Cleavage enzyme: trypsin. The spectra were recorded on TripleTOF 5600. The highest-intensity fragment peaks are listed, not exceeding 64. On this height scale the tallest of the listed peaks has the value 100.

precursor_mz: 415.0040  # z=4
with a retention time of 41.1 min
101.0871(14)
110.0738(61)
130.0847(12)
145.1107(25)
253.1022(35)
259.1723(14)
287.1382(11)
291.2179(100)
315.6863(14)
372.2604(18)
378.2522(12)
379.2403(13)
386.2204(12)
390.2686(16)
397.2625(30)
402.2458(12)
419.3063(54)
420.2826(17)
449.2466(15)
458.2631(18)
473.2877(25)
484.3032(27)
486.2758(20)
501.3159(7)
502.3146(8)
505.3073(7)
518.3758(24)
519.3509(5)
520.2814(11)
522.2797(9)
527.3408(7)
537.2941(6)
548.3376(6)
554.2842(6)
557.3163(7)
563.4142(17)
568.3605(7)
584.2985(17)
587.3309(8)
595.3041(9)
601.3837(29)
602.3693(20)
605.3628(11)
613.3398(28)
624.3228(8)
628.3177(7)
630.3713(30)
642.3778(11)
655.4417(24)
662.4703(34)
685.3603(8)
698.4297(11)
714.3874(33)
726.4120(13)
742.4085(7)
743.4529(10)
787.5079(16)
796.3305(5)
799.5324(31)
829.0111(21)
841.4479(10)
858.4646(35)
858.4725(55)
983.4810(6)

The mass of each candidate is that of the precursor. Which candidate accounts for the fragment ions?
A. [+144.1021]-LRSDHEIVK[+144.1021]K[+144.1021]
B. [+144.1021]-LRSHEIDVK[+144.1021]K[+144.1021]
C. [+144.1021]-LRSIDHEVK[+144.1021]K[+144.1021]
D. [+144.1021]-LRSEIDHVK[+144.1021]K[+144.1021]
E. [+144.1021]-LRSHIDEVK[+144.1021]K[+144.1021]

Answer: D
A count of matched b and y ions gives 3 for A, 3 for B, 3 for C, 8 for D and 3 for E.

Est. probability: 99%
Ions assigned: 110.0738: imm(H), 145.1107: tag ion, 291.2179: y1, 315.6863: b4 2+, 397.2625: b2-NH3, 484.3032: b3-NH3, 563.4142: y2, 602.3693: a4, 613.3398: b4-NH3, 630.3713: b4, 662.4703: y3, 743.4529: b5, 799.5324: y4, 829.0111: prec 2+, 841.4479: b6-NH3, 858.4725: b6